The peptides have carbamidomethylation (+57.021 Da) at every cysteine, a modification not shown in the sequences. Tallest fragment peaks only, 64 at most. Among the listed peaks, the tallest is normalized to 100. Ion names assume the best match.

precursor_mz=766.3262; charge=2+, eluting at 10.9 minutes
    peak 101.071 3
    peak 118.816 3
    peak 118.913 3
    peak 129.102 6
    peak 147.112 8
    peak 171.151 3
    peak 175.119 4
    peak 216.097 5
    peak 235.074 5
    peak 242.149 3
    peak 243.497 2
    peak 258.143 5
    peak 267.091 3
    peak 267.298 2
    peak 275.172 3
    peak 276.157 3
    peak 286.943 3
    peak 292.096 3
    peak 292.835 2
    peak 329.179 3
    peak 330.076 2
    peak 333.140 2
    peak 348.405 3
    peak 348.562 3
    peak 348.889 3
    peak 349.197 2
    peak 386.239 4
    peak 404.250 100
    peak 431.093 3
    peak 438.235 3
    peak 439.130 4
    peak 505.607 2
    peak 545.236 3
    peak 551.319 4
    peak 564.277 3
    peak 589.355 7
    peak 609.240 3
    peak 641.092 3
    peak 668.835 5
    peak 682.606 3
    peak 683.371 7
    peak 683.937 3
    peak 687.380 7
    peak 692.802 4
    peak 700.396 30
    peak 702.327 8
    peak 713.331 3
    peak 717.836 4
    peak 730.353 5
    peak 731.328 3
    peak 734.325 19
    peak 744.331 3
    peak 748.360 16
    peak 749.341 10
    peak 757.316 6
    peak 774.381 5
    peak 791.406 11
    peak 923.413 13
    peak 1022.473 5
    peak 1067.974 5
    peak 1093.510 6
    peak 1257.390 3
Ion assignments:
m/z 129.102: y1-H2O
m/z 147.112: y1
m/z 235.074: b2
m/z 258.143: y2-H2O
m/z 276.157: y2
m/z 292.096: b3
m/z 386.239: y3-H2O
m/z 404.250: y3
m/z 439.130: b4
m/z 545.236: b6-CH4SO
m/z 564.277: y4
m/z 609.240: b6
m/z 692.802: y12²⁺
m/z 734.325: precursor-CH4SO²⁺
m/z 757.316: precursor-H2O²⁺
m/z 923.413: y7
m/z 1022.473: y8
m/z 1093.510: y9
Match: M(+15.99)SGM(+15.99)AVTEECKEK
Chance of being right: 0.99
Elemental formula: C59H102N16O25S3; Calculated mass: 1530.6364 Da; Share of listed intensity explained: 49%; Neutral mass: 1530.638 Da; Stretches of unproven order: T7-E9

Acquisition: Derived from Marchantia polymorpha. Recorded for this sample: run type: fraction series; material: thallus with rhizoids; pooled conditions: Tak-1, Tak-2, Mpfer-1, Mpmri-1; extract: strong cation exchange fractionation; fraction: SCX fraction 5. The protease here was trypsin. Instrument: Q Exactive Plus, HCD.